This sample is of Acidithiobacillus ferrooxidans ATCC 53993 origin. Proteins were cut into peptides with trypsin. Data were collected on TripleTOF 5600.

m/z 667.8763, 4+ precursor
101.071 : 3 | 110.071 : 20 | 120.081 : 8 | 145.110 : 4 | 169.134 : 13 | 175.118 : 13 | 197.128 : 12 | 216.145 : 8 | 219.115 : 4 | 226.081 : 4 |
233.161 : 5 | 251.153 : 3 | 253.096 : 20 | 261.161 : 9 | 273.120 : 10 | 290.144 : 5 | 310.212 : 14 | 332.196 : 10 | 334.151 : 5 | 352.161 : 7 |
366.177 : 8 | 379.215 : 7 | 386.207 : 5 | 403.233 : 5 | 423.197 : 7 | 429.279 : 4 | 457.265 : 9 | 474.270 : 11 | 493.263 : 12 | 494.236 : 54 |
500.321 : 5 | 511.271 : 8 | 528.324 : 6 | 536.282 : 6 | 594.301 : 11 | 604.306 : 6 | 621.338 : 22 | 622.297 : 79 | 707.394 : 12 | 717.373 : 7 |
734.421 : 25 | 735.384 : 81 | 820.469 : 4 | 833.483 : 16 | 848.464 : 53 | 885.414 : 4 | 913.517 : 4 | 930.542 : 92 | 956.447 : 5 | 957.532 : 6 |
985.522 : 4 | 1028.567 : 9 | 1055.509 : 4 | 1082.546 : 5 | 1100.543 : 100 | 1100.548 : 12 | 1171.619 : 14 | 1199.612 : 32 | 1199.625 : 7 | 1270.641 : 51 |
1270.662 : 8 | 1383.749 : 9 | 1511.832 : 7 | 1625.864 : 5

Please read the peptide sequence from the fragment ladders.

In neutral form, the 4+ precursor at m/z 667.8763 has a mass of 2667.476 Da.

y series, read from the C-terminus, beginning at water plus a proton (19.018):
y1 175.118: +156.100 = R
y2 290.144: +115.026 = D
y3 403.233: +113.089 = L/I
y4 474.270: +71.037 = A
y5 621.338: +147.068 = F
y6 734.421: +113.083 = L/I
y7 833.483: +99.062 = V
y8 930.542: +97.059 = P
Taking the last y ion from MH+ leaves 1737.94 = a gap (residues unknown)

The b ions, taken from the N-terminus, build up from a proton (1.007):
b1 216.145: +215.138 = A with the terminal +144.10
b2 379.215: +163.070 = Y
b3 494.236: +115.021 = D
b4 622.297: +128.061 = Q
b5 735.384: +113.087 = L/I
b6 848.464: +113.080 = L/I
b7 985.522: +137.058 = H
b8 1100.548: +115.026 = D
b9 1199.612: +99.064 = V
b10 1270.662: +71.050 = A
b11 1383.749: +113.087 = L/I
b13 1625.864: +242.115 = possibly E + L/I, or N + Q

Joining the ladders at b 1625.864 and y 930.542: 113.08 = L/I

These singly charged ions give only part of the sequence: (itraq4)-AYDQLLHDVAL[242.115]LPVLFALDR. I and L are not distinguished.

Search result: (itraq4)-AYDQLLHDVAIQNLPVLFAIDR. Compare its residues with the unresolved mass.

Gap 242.115 -> QN (242.102)
The whole peptide comes to 2667.451 Da, against 2667.476 measured.

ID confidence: 99%
Peak identities: 175.118 = y1; 290.144 = y2; 403.233 = y3; 474.270 = y4; 621.338 = y5; 734.421 = y6; 833.483 = y7; 930.542 = y8; 216.145 = b1; 379.215 = b2; 494.236 = b3; 622.297 = b4; 735.384 = b5; 848.464 = b6; 985.522 = b7; 493.263 = b7^2; 1100.548 = b8; 1199.612 = b9; 1270.662 = b10; 1383.749 = b11; 1625.864 = b13; 273.120 = y2-17; 386.207 = y3-17; 604.306 = y5-17; 913.517 = y8-17; 457.265 = y8-17^2; 717.373 = b5-18; 1082.546 = b8-18; 594.301 = a4; 820.469 = a6; 957.532 = a7; 1171.619 = a9; 169.134 = internal PV-28; 197.128 = internal PV; 219.115 = internal FA; 251.153 = internal LH; 253.096 = internal HD; 261.161 = internal LF; 310.212 = internal LPV; 332.196 = internal LFA; 352.161 = internal HDV; 366.177 = internal LHD; 423.197 = internal HDVA; 101.071 = Imm-Q; 110.071 = Imm-H; 120.081 = Imm-F; 145.110 = cleaved tag